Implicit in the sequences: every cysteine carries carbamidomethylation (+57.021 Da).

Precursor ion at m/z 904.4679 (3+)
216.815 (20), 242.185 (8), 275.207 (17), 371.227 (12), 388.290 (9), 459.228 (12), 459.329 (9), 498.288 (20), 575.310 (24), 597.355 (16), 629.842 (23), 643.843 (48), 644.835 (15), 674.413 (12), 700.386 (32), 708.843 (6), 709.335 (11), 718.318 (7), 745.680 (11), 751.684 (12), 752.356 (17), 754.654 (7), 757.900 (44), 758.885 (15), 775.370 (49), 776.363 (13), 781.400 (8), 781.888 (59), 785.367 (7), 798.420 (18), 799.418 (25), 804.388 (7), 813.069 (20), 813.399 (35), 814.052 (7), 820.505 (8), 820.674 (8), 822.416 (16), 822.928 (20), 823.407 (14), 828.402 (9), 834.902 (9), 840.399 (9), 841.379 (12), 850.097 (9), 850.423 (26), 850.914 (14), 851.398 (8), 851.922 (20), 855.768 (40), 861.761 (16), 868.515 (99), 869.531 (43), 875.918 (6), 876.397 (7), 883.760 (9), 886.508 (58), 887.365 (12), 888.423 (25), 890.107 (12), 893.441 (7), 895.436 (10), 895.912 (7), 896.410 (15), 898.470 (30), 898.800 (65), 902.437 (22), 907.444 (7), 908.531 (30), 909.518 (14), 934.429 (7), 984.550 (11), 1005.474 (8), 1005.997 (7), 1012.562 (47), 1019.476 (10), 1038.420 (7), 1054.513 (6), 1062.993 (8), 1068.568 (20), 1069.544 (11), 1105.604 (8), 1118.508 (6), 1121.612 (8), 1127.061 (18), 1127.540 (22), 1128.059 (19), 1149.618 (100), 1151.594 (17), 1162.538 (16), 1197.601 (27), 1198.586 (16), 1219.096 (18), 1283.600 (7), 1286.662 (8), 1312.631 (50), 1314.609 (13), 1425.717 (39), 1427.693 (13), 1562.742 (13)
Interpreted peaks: 275.207 -> y2 +KK, 388.290 -> y3 +L, 459.329 -> y4 +A, 674.413 -> y6 +SQ, 908.531 -> y8 +PH, 1068.568 -> y9 +C, 1197.601 -> y10 +E, 1312.631 -> y11 +D, 1425.717 -> y12 +L, 781.888 -> y13++ +H, 850.423 -> y14++ +H, 459.228 -> b4, 1012.562 -> b9, 1149.618 -> b10 +H, 575.310 -> b10++, 1286.662 -> b11 +H, 643.843 -> b11++, 700.386 -> b12++ +L, 757.900 -> b13++ +D, 822.416 -> b14++ +E, 902.437 -> b15++ +C, 1019.476 -> b17++ +PH, 1062.993 -> b18++ +S, 1162.538 -> b20++ +QA, 1219.096 -> b21++ +L, 1069.544 -> y18-H2O++, 813.399 -> b14-H2O++, 893.441 -> b15-H2O++, 1118.508 -> b19-NH3++, 898.470 -> precursor-H2O+++, 898.800 -> precursor-NH3+++, 242.185 -> int LK, 498.288 -> int RPLM
Match: TSNRPLMVIHHLDECPHSQALKK
Reliability: 0.99
PTMs: only the fixed ones | Elemental formula: C116H191N37O34S2 | Explained intensity: 46% | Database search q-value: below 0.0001 | Neutral mass: 2710.382 Da | Order taken from the database: T1-R4, P5-I9, P16-H17

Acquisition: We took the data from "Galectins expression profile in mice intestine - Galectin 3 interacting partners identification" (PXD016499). The sample comes from Mus musculus. The sample: strain: C57BL/6; material: jejunum enterocytes. The peptides result from digestion with trypsin. Fragmentation mode: HCD.